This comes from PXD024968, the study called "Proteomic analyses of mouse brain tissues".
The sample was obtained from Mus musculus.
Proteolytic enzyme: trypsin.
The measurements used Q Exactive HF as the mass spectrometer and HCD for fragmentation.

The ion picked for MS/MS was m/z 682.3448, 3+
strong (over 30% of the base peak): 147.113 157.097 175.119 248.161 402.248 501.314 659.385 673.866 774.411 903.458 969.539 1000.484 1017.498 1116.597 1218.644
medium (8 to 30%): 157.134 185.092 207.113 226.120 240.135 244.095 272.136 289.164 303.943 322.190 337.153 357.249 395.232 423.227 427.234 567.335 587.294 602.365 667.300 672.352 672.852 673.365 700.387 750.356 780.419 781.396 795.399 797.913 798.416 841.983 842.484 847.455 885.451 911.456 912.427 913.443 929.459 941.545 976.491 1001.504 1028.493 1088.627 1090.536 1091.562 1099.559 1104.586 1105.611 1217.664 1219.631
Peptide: QNKAEGLGMVNEDGTVINR
ID confidence: almost certain, 99%
Also possible: none
Formula: C83H141N27O31S | Precursor mass error: +5.8 ppm | Matched intensity: 40% | Cleavages seen: 11 of 18 | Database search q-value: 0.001 | Protein's organism: Mus musculus | Neutral mass: 2044.013 Da | Residues whose order the peaks leave open: Q1-G8
Peak annotations: {"659.385": "y6", "1017.498": "y9", "774.411": "y7", "903.458": "y8", "402.248": "y3", "501.314": "y4", "1000.484": "y9-NH3", "175.119": "y1", "912.427": "b9-NH3", "798.416": "b8", "781.396": "b8-NH3", "929.459": "b9", "289.164": "y2", "911.456": "b9-H2O", "885.451": "y8-H2O", "1099.559": "y10-NH3", "602.365": "y5", "272.136": "y2-NH3", "780.419": "b8-H2O"}